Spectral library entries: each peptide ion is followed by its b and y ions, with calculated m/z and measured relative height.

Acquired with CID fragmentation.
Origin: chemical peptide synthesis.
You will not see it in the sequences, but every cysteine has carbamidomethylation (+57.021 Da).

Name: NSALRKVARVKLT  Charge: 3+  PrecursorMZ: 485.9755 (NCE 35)
(202.082 | 4.8) b2+; (233.150 | 3.7) y2+; (273.119 | 2.3) b3+; (308.711 | 0.1) y5++;
(335.703 | 1.2) b6++; (344.229 | 0.7) y6++; (361.245 | 1.2) y3+; (385.238 | 6.7) b7++;
(386.203 | 1.6) b4+; (393.763 | 7.2) y7++; (498.807 | 2.8) b9++; (535.861 | 3.2) y9++;
(542.305 | 1.9) b5+; (548.341 | 2.0) b10++; (592.404 | 19.3) y10++; (612.388 | 34.0) b11++;
(616.414 | 2.9) y5+; (627.922 | 70.7) y11++; (668.930 | 100.0) b12++; (671.438 | 44.7) y12++;
(687.451 | 9.8) y6+; (769.468 | 0.6) b7+; (786.520 | 4.1) y7+; (914.615 | 0.5) y8+;
(1095.675 | 0.1) b10+

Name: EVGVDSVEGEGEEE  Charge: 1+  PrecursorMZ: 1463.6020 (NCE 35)
(500.235 | 3.1) b5+; (587.267 | 5.3) b6+; (592.210 | 5.3) y5+; (649.231 | 41.9) y6+;
(686.336 | 12.1) b7+; (778.274 | 82.1) y7+; (815.378 | 39.1) b8+; (872.400 | 8.2) b9+;
(877.342 | 14.3) y8+; (964.374 | 26.6) y9+; (1001.442 | 61.9) b10+; (1058.464 | 8.9) b11+;
(1079.401 | 16.4) y10+; (1178.469 | 7.3) y11+; (1187.506 | 72.2) b12+; (1235.491 | 78.2) y12+;
(1316.549 | 100.0) b13+; (1334.559 | 3.3) y13+

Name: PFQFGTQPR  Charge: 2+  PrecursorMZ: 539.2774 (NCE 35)
(175.119 | 1.0) y1+; (245.128 | 30.1) b2+; (251.143 | 0.2) y4++; (272.172 | 22.0) y2+;
(373.187 | 52.9) b3+; (400.230 | 10.5) y3+; (417.217 | 7.9) y7++; (490.751 | 8.3) y8++;
(501.278 | 12.7) y4+; (520.255 | 21.3) b4+; (558.299 | 58.7) y5+; (577.277 | 3.6) b5+;
(678.325 | 3.5) b6+; (705.368 | 96.7) y6+; (806.383 | 12.8) b7+; (833.426 | 100.0) y7+;
(903.436 | 0.6) b8+; (980.495 | 11.1) y8+

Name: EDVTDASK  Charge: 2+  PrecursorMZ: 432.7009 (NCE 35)
(147.113 | 17.2) y1+; (234.145 | 27.4) y2+; (245.077 | 3.6) b2+; (261.132 | 2.9) y5++;
(305.182 | 29.2) y3+; (310.666 | 22.8) y6++; (344.145 | 3.6) b3+; (368.180 | 4.8) y7++;
(420.209 | 88.4) y4+; (445.193 | 2.9) b4+; (521.257 | 100.0) y5+; (560.220 | 3.5) b5+;
(620.325 | 15.7) y6+; (631.257 | 1.3) b6+; (718.289 | 6.8) b7+; (735.352 | 0.8) y7+

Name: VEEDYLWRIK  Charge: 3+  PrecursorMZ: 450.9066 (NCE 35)
(147.113 | 0.8) y1+; (229.118 | 9.7) b2+; (260.197 | 0.4) y2+; (301.692 | 1.0) y4++;
(358.161 | 1.1) b3+; (358.234 | 1.1) y5++; (416.298 | 1.5) y3+; (439.766 | 8.9) y6++;
(473.188 | 1.4) b4+; (497.279 | 5.1) y7++; (546.261 | 1.0) b8++; (561.801 | 100.0) y8++;
(602.377 | 3.4) y4+; (626.322 | 65.3) y9++; (636.251 | 1.2) b5+; (715.461 | 1.0) y5+;
(749.335 | 0.3) b6+; (878.525 | 0.2) y6+; (935.415 | 0.1) b7+; (993.552 | 0.1) y7+;
(1091.516 | 0.1) b8+; (1122.594 | 0.1) y8+

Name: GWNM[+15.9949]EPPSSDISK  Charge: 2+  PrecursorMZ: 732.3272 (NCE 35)
(234.145 | 2.7) y2+; (244.108 | 2.1) b2+; (318.664 | 0.2) y6++; (347.229 | 1.9) y3+;
(358.151 | 2.2) b3+; (367.190 | 0.3) y7++; (462.256 | 3.4) y4+; (480.238 | 0.4) y9++;
(505.186 | 7.8) b4+; (549.288 | 6.1) y5+; (610.777 | 36.5) y11++; (634.229 | 26.5) b5+;
(636.320 | 2.3) y6+; (703.816 | 12.4) y12++; (828.334 | 1.0) b7+; (830.425 | 100.0) y8+;
(915.367 | 4.5) b8+; (959.468 | 13.5) y9+; (1002.399 | 2.3) b9+; (1106.503 | 6.7) y10+;
(1117.426 | 2.0) b10+; (1220.546 | 2.8) y11+; (1230.510 | 8.1) b11+; (1317.542 | 2.7) b12+

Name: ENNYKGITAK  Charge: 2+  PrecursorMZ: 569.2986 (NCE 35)
(218.150 | 18.1) y2+; (244.093 | 13.2) b2+; (245.155 | 3.3) y5++; (309.203 | 1.7) y6++;
(319.198 | 38.4) y3+; (325.151 | 2.4) b5++; (353.661 | 3.3) b6++; (358.136 | 7.9) b3+;
(410.203 | 4.0) b7++; (432.282 | 13.7) y4+; (447.756 | 40.7) y8++; (489.303 | 84.0) y5+;
(496.246 | 31.9) b9++; (504.777 | 100.0) y9++; (521.199 | 24.0) b4+; (617.398 | 58.9) y6+;
(649.294 | 5.0) b5+; (706.315 | 7.2) b6+; (780.461 | 29.2) y7+; (819.400 | 14.4) b7+;
(894.504 | 23.7) y8+; (920.447 | 12.0) b8+; (991.484 | 37.8) b9+; (1008.547 | 9.7) y9+

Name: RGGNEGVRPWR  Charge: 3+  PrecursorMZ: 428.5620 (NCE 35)
(136.079 | 0.1) b3++; (175.119 | 11.5) y1+; (214.130 | 1.3) b2+; (229.629 | 2.9) y3++;
(257.622 | 4.5) b5++; (271.151 | 1.5) b3+; (286.133 | 3.5) b6++; (307.680 | 1.4) y4++;
(335.667 | 0.5) b7++; (357.214 | 2.3) y5++; (361.198 | 3.6) y2+; (385.725 | 100.0) y6++;
(413.718 | 13.3) b8++; (450.246 | 1.7) y7++; (458.251 | 29.6) y3+; (462.244 | 3.3) b9++;
(507.267 | 2.1) y8++; (514.237 | 49.4) b5+; (535.778 | 6.0) y9++; (555.284 | 25.2) b10++;
(564.289 | 34.1) y10++; (571.258 | 14.6) b6+; (614.352 | 6.8) y4+; (670.327 | 4.9) b7+;
(713.421 | 0.3) y5+; (770.442 | 0.3) y6+; (899.485 | 0.1) y7+; (923.481 | 0.2) b9+;
(1070.549 | 0.1) y9+

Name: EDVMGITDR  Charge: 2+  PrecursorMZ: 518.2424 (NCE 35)
(175.119 | 1.9) y1+; (245.077 | 5.0) b2+; (281.153 | 0.3) y5++; (290.146 | 5.0) y2+;
(344.145 | 9.8) b3+; (346.673 | 5.2) y6++; (391.194 | 100.0) y3+; (396.208 | 3.4) y7++;
(453.721 | 1.0) y8++; (475.186 | 8.3) b4+; (504.278 | 10.4) y4+; (532.207 | 1.4) b5+;
(561.299 | 59.9) y5+; (645.291 | 5.7) b6+; (692.340 | 26.2) y6+; (746.339 | 0.9) b7+;
(791.408 | 6.0) y7+; (861.366 | 1.0) b8+; (906.435 | 1.0) y8+

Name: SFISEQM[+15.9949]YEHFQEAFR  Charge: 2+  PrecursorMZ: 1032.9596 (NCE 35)
(322.187 | 3.7) y2+; (348.192 | 1.8) b3+; (393.224 | 13.3) y3+; (435.224 | 0.5) b4+;
(522.267 | 14.7) y4+; (532.251 | 0.2) y8++; (564.266 | 1.9) b5+; (650.326 | 32.6) y5+;
(687.301 | 2.4) y10++; (692.325 | 3.4) b6+; (708.300 | 1.9) b11++; (751.330 | 10.0) y11++;
(772.330 | 0.4) b12++; (797.394 | 53.8) y6+; (815.851 | 10.7) y12++; (836.851 | 1.4) b13++;
(839.360 | 3.1) b7+; (859.367 | 40.6) y13++; (915.909 | 21.9) y14++; (934.453 | 70.2) y7+;
(945.904 | 0.9) b15++; (989.444 | 6.7) y15++; (1002.424 | 100.0) b8+; (1063.496 | 35.8) y8+;
(1131.466 | 6.7) b9+; (1226.559 | 33.4) y9+; (1268.525 | 18.8) b10+; (1373.594 | 13.1) y10+;
(1415.594 | 18.5) b11+; (1501.653 | 11.0) y11+; (1543.652 | 8.2) b12+; (1630.695 | 1.8) y12+;
(1672.695 | 9.2) b13+; (1717.728 | 4.7) y13+; (1743.732 | 4.9) b14+; (1830.812 | 0.6) y14+;
(1890.800 | 6.1) b15+